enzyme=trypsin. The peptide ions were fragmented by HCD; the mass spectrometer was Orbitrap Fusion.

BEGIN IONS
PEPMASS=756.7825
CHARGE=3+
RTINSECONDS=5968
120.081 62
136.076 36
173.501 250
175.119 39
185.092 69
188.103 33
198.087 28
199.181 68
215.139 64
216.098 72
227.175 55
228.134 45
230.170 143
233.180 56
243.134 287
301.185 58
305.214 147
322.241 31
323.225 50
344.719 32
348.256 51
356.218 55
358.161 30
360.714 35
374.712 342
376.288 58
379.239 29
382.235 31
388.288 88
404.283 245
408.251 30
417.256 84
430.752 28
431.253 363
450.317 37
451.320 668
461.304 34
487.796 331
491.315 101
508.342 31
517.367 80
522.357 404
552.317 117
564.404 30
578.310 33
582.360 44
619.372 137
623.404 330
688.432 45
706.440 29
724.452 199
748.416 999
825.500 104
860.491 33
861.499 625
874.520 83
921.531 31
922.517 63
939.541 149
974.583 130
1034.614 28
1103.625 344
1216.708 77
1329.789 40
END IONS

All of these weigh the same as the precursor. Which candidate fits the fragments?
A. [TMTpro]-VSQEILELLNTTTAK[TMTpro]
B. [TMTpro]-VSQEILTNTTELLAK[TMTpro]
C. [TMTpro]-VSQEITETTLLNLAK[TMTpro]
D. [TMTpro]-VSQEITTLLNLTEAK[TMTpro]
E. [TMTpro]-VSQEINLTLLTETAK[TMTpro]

Select A ([TMTpro]-VSQEILELLNTTTAK[TMTpro]). Looking at matched b and y ions, we get 15 for A, 9 for B, 8 for C, 8 for D and 9 for E.

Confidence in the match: 99%
Ion assignments:
| m/z | ion |
|---|---|
| 188.103 | internal-SQ-CO |
| 198.087 | internal-SQ-H2O |
| 199.181 | internal-IL-CO |
| 215.139 | internal-EI-CO |
| 216.098 | internal-SQ |
| 227.175 | internal-IL |
| 228.134 | internal-LN |
| 243.134 | internal-EI |
| 305.214 | whole tag |
| 356.218 | internal-EIL |
| 376.288 | a1+ |
| 404.283 | b1+ |
| 451.320 | y1+ |
| 491.315 | b2+ |
| 522.357 | y2+ |
| 619.372 | b3+ |
| 623.404 | y3+ |
| 706.440 | y4-H2O+ |
| 724.452 | y4+ |
| 748.416 | b4+ |
| 825.500 | y5+ |
| 861.499 | b5+ |
| 921.531 | y6-H2O+ |
| 922.517 | y6-NH3+ |
| 939.541 | y6+ |
| 974.583 | b6+ |
| 1034.614 | y7-H2O+ |
| 1103.625 | b7+ |
| 1216.708 | b8+ |
| 1329.789 | b9+ |